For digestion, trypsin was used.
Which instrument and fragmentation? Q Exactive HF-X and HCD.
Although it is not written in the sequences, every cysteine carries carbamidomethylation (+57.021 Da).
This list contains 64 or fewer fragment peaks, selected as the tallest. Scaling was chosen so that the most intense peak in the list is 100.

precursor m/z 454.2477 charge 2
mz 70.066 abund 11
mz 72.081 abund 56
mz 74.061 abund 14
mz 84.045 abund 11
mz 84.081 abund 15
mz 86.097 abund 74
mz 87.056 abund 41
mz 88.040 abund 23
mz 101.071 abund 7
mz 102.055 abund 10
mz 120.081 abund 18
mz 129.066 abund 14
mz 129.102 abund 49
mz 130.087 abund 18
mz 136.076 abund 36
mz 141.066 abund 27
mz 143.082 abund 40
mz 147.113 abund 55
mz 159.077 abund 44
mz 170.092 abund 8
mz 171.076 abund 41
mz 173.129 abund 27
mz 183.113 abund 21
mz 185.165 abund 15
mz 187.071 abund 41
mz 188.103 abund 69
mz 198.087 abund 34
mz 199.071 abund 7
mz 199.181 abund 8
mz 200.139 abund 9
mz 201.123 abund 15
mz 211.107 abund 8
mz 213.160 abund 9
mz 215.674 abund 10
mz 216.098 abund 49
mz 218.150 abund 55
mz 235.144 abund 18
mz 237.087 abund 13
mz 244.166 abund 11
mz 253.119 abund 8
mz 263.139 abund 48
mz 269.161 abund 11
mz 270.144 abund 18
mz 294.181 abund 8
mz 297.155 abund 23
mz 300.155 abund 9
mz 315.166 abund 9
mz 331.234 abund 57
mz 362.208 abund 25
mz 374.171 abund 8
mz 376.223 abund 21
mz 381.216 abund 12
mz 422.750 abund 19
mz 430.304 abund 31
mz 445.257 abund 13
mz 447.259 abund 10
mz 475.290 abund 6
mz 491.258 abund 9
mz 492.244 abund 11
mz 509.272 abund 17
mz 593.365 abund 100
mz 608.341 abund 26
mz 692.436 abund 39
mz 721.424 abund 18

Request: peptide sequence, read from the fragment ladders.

A neutral mass of 906.481 Da follows from the precursor at m/z 454.2477 with charge 2+.

Start at 19.018 (water plus a proton) and follow the y series from the C-terminus:
y1 147.113: +128.095 = K
y2 294.181: +147.068 = F
y3 381.216: +87.035 = S
y4 509.272: +128.056 = Q
y5 608.341: +99.069 = V
y6 721.424: +113.083 = L/I
Remaining mass between the last y ion and MH+: 186.06 = possibly W, or A + D, or E + G (order not shown)

In the b series, reading runs from the N-terminus and begins at a proton (1.007):
b(n) 187.071: +186.064 = possibly W, or A + D, or E + G (order not shown)
b(n) 300.155: +113.084 = L/I

Together the steps give {186.064}LVQSFK, with each open stretch written as its mass. L stands for leucine or isoleucine, which have the same mass.

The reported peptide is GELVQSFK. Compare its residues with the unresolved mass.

186.064 = GE (calculated 186.064)
Peptide mass: 906.481 Da (calculated).

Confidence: very strong
Fragment ions:
mz,ion
72.081,imm V
84.045,imm E-H2O
84.081,imm K-NH3
86.097,imm L/I
101.071,imm Q
102.055,imm E
120.081,imm F
129.102,y1-H2O
130.087,y1-NH3
147.113,y1
159.077,a2
187.071,b2
294.181,y2
297.155,int(VQS-H2O)
300.155,b3
315.166,int(VQS)
381.216,y3
491.258,y4-H2O
492.244,y4-NH3
509.272,y4
608.341,y5
721.424,y6